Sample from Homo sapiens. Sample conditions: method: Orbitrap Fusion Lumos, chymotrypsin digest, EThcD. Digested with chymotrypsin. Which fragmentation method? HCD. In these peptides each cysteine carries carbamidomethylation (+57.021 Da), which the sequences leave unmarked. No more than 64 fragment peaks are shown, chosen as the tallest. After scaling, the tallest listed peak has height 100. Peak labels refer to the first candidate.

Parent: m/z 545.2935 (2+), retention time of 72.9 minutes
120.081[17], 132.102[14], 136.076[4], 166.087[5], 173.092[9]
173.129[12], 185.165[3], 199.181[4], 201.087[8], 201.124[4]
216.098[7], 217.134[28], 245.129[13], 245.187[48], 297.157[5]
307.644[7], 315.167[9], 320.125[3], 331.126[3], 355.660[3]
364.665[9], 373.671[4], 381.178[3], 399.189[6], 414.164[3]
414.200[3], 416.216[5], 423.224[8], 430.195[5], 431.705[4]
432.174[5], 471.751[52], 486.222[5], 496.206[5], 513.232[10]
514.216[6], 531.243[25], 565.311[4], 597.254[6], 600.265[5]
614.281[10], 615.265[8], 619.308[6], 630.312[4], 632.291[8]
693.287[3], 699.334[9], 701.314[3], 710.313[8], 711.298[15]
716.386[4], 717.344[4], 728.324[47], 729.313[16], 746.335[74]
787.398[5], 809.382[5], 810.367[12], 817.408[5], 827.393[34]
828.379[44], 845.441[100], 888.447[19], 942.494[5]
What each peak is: y1 132.10; y2 245.19; b2 216.10; b3 315.17; b4 416.22; b5 531.24; b6 632.29; b7 746.34; b3-H2O 297.16; b4-NH3 399.19; b5-H2O 513.23; b5-NH3 514.22; b6-H2O 614.28; b6-NH3 615.27; b7-H2O 728.32; b7-NH3 729.31; b8-H2O 827.39; b8-NH3 828.38; internal VT-CO 173.13; internal VT 201.12; internal DTN 331.13; internal DTNV 430.20; internal TDTN 432.17
Candidates, best first:
- QSVTDTNVIL (99%)
Modifications: none
Bond coverage: 8 of 9
Protein: Keratin, type II cytoskeletal 2 epidermal (KRT2, P35908)
Protein positions: 326-335
Neutral mass: 1088.572 Da
Cleavage: one end was not made by the enzyme